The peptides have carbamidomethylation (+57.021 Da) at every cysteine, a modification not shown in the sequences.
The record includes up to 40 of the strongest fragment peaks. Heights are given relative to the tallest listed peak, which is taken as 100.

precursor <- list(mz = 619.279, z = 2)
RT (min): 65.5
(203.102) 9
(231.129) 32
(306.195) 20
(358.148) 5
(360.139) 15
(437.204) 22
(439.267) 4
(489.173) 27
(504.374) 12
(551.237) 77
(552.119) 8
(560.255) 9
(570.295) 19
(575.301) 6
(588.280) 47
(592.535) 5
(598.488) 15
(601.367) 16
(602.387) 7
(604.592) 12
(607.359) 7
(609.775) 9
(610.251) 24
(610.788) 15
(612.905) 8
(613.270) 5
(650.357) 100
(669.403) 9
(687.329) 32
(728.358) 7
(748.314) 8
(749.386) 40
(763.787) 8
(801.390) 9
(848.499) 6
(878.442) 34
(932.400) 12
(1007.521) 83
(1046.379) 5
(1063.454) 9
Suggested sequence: TEEEVVNMMR (99%)
PTMs: none; Calculated monoisotopic mass: 1236.5479 Da; Share of listed intensity explained: 39%; Bond coverage: 6 of 9; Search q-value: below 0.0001; Protein match: ABC transporter domain-containing protein (AB1Y20_005507, A0AB34J6F6); Observed mass: 1236.543 Da; Stretches of unproven order: T1-E3
Peak assignments: a2 (203.102), b3 (360.139), y3 (437.204), b4 (489.173), y4 (551.237), y9-NH3++ (560.255), p-NH3++ (610.788), b6 (687.329), y6 (749.386), b7 (801.390), y7 (878.442), b8 (932.400), b9-NH3 (1046.379), b9 (1063.454)

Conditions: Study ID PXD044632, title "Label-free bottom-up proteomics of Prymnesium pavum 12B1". The sample material stems from Prymnesium parvum. Sample details: strain: 12B1; material: lyophilized cell pellet; extract: tryptic peptides (urea/SDS lysate). The peptides come from proteins digested with trypsin. Instrument used: Orbitrap Fusion. Fragmentation used: CID.